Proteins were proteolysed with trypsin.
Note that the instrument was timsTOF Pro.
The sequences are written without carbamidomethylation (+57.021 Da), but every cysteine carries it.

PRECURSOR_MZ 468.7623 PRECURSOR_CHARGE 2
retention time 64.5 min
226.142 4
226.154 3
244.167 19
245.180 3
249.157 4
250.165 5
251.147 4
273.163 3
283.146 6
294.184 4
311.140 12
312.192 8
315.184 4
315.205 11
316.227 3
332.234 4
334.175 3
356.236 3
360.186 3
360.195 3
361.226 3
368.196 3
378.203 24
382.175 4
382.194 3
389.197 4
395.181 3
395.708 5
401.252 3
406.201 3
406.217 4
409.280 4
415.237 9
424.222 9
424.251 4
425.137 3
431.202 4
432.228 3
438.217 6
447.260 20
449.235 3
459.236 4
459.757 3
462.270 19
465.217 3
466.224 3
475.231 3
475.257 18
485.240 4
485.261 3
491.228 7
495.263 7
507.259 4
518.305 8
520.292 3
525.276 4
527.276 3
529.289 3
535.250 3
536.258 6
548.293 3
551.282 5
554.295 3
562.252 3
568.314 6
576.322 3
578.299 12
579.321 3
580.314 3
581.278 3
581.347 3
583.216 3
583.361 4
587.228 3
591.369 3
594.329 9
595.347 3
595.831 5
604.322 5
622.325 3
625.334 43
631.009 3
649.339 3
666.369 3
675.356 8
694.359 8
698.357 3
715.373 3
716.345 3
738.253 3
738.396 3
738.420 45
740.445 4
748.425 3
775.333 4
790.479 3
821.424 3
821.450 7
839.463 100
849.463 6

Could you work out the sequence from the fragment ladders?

The precursor sits at m/z 468.7623 with charge 2+, so the neutral mass is 935.510 Da.

y series, C-terminal residue first, counted from water plus a proton (19.018):
y2 244.167: +225.149 = tentatively K + P, order unknown
y3 315.205: +71.038 = A
y4 462.270: +147.065 = F
y5 625.334: +163.064 = Y
y6 738.420: +113.086 = L/I
y7 839.463: +101.043 = T
Difference between MH+ and the last y ion: 97.05 = P

b ladder (N-terminus first), start = proton (1.007):
b(n) 312.192: +311.185 = a gap, not read here
b(n) 475.257: +163.065 = Y
b(n) 622.325: +147.068 = F
Between the last b ion and the whole peptide (MH+ - H2O): 296.18 = a gap, not read here

Sequence with mass gaps: PTLYFA[225.149]. Mass does not tell L from I, so L stands for either.

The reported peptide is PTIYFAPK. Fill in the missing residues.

- PK: calculated 225.148, observed 225.149
Whole peptide: calculated 935.512 Da, measured 935.510.

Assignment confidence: firm
Fragment matches:
- 226.154: y2-H2O
- 244.167: y2
- 283.146: int YF-CO
- 294.184: b3-H2O
- 311.140: int YF
- 312.192: b3
- 315.205: y3
- 360.195: int TIY-H2O
- 378.203: int TIY
- 382.175: int YFA
- 424.222: int IYF
- 447.260: a4
- 459.757: precursor-H2O²⁺
- 462.270: y4
- 475.257: b4
- 495.263: int IYFA
- 525.276: int TIYF
- 594.329: a5
- 604.322: b5-H2O
- 622.325: b5
- 625.334: y5
- 675.356: b6-H2O
- 738.420: y6
- 821.450: y7-H2O
- 839.463: y7